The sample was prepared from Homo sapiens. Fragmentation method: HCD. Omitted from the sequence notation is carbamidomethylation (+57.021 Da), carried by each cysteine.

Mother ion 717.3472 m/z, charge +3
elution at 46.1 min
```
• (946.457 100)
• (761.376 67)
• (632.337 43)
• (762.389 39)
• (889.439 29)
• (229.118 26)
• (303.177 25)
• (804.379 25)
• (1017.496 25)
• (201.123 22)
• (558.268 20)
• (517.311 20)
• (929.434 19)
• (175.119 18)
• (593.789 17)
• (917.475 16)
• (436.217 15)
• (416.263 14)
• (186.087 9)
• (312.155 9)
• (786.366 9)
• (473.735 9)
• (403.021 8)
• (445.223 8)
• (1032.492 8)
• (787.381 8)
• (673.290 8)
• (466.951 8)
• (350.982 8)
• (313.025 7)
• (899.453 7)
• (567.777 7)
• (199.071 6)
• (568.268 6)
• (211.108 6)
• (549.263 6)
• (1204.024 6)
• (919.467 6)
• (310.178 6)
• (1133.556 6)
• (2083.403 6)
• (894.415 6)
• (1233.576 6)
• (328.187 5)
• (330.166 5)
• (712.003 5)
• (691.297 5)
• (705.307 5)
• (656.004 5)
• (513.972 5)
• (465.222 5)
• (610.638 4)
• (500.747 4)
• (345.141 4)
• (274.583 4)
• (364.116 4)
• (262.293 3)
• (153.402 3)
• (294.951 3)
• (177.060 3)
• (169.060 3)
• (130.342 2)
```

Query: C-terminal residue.
That is arginine (R).

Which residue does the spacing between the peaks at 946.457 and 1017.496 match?
They sit 71.039 apart, and that matches alanine (A) (residue mass 71.037).

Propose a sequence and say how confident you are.
- EVVSM(+15.99)EILDTAGQEDTIQR (prob. 99%)

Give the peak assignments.
y1 at 175.119, int(GQ) at 186.087, a2 at 201.123, b2-H2O at 211.108, b2 at 229.118, y2 at 303.177, b3-H2O at 310.178, int(LDT-H2O) at 312.155, b3 at 328.187, int(LDT) at 330.166, int(DTAG) at 345.141, int(SM(+15.99)E) at 364.116, y3 at 416.263, y7-H2O++ at 436.217, y7++ at 445.223, y8-NH3++ at 465.222, y8++ at 473.735, y4 at 517.311, y5 at 632.337, b6-H2O at 673.290, b6 at 691.297, y6 at 761.376, b7-H2O at 786.366, b7 at 804.379, y7 at 889.439, b8-H2O at 899.453, b8 at 917.475, y8-NH3 at 929.434, y8 at 946.457, y9 at 1017.496, b9 at 1032.492, b10 at 1133.556, y11 at 1233.576

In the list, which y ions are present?
y1, y2, y3, y4, y5, y6, y7, y8, y9 and y11.

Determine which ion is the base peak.
m/z 946.457 is labelled y8, which refers to the last 8 residues (GQEDTIQR), charge 1+.

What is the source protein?
Ras-related and estrogen-regulated growth inhibitor (RERG, Q96A58), residues 52 to 70.

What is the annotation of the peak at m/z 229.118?
At m/z 229.118 the ion is b2, which denotes the first 2 residues (EV), charge 1+.